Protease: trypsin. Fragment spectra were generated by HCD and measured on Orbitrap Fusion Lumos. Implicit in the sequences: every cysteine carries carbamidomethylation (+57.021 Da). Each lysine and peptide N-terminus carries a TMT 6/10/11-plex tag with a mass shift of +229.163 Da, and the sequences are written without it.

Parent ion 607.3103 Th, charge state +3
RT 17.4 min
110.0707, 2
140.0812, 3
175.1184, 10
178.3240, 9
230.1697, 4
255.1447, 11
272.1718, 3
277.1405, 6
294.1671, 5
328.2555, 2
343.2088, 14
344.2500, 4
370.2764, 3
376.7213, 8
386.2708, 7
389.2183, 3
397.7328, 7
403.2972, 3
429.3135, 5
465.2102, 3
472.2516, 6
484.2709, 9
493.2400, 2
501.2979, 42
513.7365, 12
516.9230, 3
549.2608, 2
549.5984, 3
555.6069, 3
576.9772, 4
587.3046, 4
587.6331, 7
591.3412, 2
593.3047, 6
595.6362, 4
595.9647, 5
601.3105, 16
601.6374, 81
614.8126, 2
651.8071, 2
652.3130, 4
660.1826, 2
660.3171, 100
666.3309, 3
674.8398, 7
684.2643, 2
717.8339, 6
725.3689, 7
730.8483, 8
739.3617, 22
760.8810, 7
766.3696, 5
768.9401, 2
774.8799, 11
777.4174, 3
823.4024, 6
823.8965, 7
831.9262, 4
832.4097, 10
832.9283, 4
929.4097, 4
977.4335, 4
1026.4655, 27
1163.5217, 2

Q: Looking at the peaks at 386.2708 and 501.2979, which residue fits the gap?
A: The separation is 115.0271, consistent with aspartate (D) at residue mass 115.0269.

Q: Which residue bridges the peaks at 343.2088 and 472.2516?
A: Peak-to-peak difference 129.0428; matches glutamate (E), residue mass 129.0426.

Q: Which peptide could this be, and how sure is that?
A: RDHRPPCAQ(deam)EAPR [95%]

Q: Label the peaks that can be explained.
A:
- Imm-H, 110.0707
- y1, 175.1184
- tag ion, 230.1697
- y2-NH3, 255.1447
- y2, 272.1718
- internal HR, 294.1671
- y3, 343.2088
- b1, 386.2708
- b4-NH3 2+, 389.2183
- b4 2+, 397.7328
- y8 2+, 465.2102
- y4, 472.2516
- b2-NH3, 484.2709
- b2, 501.2979
- y9 2+, 513.7365
- precursor-H2O 3+, 601.3105
- precursor-NH3 3+, 601.6374
- y11-NH3 2+, 651.8071
- y11-NH3 2+ isotope, 652.3130
- y11 2+, 660.3171
- b9-NH3 2+, 666.3309
- b9 2+, 674.8398
- internal PPCAQ(deam)E, 684.2643
- y12 2+, 717.8339
- b10-NH3 2+, 730.8483
- b10 2+, 739.3617
- b11-NH3 2+, 766.3696
- b11 2+, 774.8799
- b12 2+, 823.4024
- y8, 929.4097
- y9, 1026.4655

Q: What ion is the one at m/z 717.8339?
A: The ion at m/z 717.8339 is y12 2+, corresponding to the last 12 residues (DHRPPCAQEAPR), charge 2+.

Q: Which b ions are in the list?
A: b1, b2, b4, b9, b10, b11 and b12.

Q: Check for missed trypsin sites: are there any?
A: After R1; 1 in total.